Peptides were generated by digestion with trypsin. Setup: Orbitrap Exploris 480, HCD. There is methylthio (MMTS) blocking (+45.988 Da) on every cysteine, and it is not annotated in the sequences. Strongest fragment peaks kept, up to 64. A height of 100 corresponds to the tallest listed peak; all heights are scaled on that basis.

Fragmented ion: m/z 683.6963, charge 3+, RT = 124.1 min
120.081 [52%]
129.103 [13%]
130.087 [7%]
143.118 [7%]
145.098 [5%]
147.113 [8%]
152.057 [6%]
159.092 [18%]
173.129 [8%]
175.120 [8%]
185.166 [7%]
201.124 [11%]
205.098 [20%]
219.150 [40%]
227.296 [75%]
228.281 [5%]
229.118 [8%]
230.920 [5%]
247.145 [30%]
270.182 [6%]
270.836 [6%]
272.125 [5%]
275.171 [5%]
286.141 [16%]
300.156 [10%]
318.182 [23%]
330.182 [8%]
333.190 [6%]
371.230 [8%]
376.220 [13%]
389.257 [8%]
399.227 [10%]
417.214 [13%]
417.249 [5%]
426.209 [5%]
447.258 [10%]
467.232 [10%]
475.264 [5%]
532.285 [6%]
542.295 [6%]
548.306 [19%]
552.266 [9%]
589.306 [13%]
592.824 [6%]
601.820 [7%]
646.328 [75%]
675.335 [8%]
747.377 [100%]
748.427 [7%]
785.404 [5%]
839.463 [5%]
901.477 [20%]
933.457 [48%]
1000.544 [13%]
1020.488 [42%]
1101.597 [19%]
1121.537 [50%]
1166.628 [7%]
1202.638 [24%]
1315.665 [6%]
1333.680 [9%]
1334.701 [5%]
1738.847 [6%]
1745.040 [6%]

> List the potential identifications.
{"FGIVEGLMTTVH[Oxidation]SITATQK": 0.90}

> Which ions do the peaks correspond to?
imm(F) 120.081
y1-H2O 129.103
y1-NH3 130.087
y1 147.113
b2 205.098
int. GIV 270.182
y2 275.171
int. VEG 286.141
int. EGL 300.156
b3 318.182
y3 376.220
a4 389.257
int. GIVE 399.227
b4 417.249
y4 447.258
y10-H2O++ 542.295
y5 548.306
y11-H2O++ 592.824
y11++ 601.820
y7 748.427
y8 901.477
y9 1000.544
y10 1101.597
y11 1202.638
y12-H2O 1315.665
y12 1333.680

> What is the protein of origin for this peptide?
Glyceraldehyde-3-phosphate dehydrogenase GAPC2, cytosolic (GAPC2, Q9FX54), residues 172 to 190; number of other genes with the same peptide: 6.

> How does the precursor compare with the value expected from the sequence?
Calculated m/z 683.6944 implies an error of +2.8 ppm.